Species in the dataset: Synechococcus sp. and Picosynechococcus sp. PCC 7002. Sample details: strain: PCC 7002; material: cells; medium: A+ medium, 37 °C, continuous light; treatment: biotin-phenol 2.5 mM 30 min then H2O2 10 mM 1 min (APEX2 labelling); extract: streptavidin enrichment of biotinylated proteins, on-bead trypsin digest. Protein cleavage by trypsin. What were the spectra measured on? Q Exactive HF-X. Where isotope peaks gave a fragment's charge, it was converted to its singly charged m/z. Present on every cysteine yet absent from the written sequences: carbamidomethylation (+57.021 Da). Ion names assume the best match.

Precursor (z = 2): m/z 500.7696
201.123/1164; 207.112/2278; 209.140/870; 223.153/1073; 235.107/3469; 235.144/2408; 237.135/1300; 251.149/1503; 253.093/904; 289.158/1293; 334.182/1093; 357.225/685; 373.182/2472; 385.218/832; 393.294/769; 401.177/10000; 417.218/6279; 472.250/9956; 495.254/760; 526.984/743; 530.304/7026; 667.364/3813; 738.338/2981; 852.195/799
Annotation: 289.16 = y2, 417.22 = y4, 530.30 = y5, 667.36 = y6, 235.11 = b2, 334.18 = b3, 207.11 = a2
Putative peptide: YAVHLGANR - secure
Matched intensity: 39%; Bond coverage: 5 of 8; Observed mass: 999.525 Da; Stretches of unproven order: Y1-A2, G6-A7, N8-R9